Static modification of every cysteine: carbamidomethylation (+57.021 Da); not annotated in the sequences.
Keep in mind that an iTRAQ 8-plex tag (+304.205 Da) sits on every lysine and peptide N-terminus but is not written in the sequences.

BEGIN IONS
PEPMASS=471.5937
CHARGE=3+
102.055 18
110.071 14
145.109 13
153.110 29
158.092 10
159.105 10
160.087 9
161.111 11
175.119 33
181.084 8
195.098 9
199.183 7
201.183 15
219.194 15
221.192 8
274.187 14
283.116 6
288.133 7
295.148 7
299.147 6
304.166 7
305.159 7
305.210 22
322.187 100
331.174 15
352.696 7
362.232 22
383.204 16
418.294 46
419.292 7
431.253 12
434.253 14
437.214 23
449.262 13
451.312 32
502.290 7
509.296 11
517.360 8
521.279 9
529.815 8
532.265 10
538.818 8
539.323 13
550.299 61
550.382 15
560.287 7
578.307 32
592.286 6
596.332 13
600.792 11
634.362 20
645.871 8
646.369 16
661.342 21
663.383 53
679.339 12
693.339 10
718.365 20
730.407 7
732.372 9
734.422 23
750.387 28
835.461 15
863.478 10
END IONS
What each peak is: 175.119 is y1 +R; 322.187 is y2 +F; 437.214 is y3 +D; 550.299 is y4 +I; 663.383 is y5 +L; 734.422 is y6 +A; 835.461 is y7 +T; 362.232 is b1 +G; 449.262 is b2 +S; 578.307 is b3 +E; 750.387 is b5 +TA; 863.478 is b6 +L; 158.092 is y1-NH3; 305.159 is y2-NH3; 431.253 is b2-H2O; 661.342 is b4-H2O; 732.372 is b5-H2O; 102.055 is immonium E; 305.210 is cleaved tag
Candidate sequences:
1) GSETALIDFR [99%]
Modifications: only the fixed ones | Elemental formula: C55[13C]7H101N16[15N]O20 | Cleavages seen: 9 of 9 | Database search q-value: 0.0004 | From protein: Uncharacterized protein (PTTT1_LOCUS39896, A0A8J9TJ17) | Precursor neutral mass: 1411.759 Da

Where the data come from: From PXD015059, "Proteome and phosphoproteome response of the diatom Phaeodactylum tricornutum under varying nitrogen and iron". The material is from Phaeodactylum tricornutum. Sample conditions: material: cells. Peptides were generated by digestion with trypsin. The instrument in this experiment was LTQ Orbitrap Velos.